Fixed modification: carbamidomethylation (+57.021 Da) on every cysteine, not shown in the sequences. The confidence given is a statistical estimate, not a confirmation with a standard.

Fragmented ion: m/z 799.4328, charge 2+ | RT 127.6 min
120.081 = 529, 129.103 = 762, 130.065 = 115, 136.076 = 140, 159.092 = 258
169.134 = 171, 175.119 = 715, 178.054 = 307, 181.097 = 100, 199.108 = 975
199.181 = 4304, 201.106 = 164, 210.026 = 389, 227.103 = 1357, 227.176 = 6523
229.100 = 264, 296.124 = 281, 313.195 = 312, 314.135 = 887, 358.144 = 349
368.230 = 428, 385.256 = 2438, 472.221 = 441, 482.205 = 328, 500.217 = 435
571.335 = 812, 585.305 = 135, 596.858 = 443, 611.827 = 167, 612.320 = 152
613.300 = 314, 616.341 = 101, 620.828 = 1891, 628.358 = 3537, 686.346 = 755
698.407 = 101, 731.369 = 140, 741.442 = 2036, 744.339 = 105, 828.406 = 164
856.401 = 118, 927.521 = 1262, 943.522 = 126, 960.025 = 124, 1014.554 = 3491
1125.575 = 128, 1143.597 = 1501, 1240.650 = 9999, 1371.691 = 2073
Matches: {"ILMPESWIGWPLR": "99%"}
Formula: C77H116N18O17S; Error: +1.5 ppm; Matched intensity: 90%; Bonds covered: 10 of 12; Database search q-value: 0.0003; Species: Arabidopsis thaliana; Order not fixed by the main ion series: P11-L12
Annotation: 159.092 (immonium W), 175.119 (y1), 199.108 (int(PE-28)), 199.181 (a2), 201.106 (int(MP-28)), 227.103 (int(PE)), 227.176 (b2), 229.100 (int(MP)), 296.124 (int(PES-18)), 314.135 (int(PES)), 358.144 (int(MPE)), 368.230 (y3-17), 385.256 (y3), 500.217 (int(PESW)), 571.335 (y4), 611.827 (y10-18^2), 612.320 (y10-17^2), 613.300 (int(PESWI)), 620.828 (y10^2), 628.358 (y5), 686.346 (y11^2), 741.442 (y6), 927.521 (y7), 1014.554 (y8), 1125.575 (y9-18), 1143.597 (y9), 1240.650 (y10), 1371.691 (y11)

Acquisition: Sample species: Arabidopsis thaliana. Conditions of this sample: material: seedlings; genotype: 35S:GFP-BPM6 overexpression; extract: co-immunoprecipitation. The proteins were cleaved with trypsin. The instrument used was Q Exactive.